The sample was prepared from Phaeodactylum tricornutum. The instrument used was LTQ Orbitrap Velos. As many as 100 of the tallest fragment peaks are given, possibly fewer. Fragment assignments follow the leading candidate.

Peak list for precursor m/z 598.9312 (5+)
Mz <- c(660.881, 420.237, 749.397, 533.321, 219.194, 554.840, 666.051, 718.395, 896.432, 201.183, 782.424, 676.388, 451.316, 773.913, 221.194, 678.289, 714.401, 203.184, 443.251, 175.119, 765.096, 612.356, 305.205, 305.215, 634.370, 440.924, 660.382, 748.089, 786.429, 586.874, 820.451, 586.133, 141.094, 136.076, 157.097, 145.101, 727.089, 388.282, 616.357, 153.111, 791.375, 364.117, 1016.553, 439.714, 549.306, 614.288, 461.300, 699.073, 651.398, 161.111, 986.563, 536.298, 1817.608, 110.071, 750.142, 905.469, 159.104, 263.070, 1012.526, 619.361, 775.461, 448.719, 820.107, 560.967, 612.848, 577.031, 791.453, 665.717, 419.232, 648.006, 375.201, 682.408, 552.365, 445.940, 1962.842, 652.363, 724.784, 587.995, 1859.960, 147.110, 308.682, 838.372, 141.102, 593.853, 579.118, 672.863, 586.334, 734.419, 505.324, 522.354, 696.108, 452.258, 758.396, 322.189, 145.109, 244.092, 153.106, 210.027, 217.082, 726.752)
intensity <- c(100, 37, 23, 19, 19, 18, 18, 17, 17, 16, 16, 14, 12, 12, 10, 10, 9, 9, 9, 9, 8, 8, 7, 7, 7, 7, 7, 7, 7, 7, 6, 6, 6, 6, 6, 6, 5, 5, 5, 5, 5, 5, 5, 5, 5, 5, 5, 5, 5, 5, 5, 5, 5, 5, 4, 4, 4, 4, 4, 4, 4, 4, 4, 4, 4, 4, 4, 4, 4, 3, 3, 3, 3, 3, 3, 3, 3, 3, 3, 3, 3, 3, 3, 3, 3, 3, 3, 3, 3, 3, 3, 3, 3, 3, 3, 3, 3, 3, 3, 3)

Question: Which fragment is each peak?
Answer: 660.881: y9++; 420.237: b1+; 749.397: b4+; 533.321: b2+; 554.840: y7++; 666.051: y12+++; 718.395: y10++; 896.432: b5+; 782.424: y11++; 676.388: K(+304.21)QD internal; 773.913: y11-NH3++; 714.401: b7++; 175.119: y1+; 612.356: y8++; 305.215: cleaved tag; 634.370: b3+; 440.924: y9+++; 748.089: y14+++; 786.429: y15+++; 820.451: y16+++ 13C; 586.133: parent-CH4SO^5; 616.357: b3-H2O+; 364.117: TDM(+15.99) internal; 699.073: y13+++; 263.070: DM(+15.99) internal; 619.361: y5+; 775.461: VK(+304.21)QD internal; 820.107: y16+++; 612.848: y8++ 13C; 652.363: y9-NH3++; 586.334: parent-CH4SO^5 13C; 505.324: a2+; 244.092: QD internal; 217.082: TD internal

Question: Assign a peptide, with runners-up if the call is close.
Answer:
1. (+304.21)-DITDM(+15.99)VK(+304.21)QDPDK(+304.21)GPTFVR: near certain

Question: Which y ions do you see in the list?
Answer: y1, y5, y7, y8, y9, y10, y11, y12, y13, y14, y15 and y16.

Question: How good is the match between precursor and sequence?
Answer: Compared with the calculated m/z (598.9335), the error amounts to -3.8 ppm.

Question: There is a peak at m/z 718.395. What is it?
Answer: That peak, m/z 718.395, is y10++: the last 10 residues (DPDKGPTFVR), charge 2+.

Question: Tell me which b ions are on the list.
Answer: b1, b2, b3, b4, b5 and b7.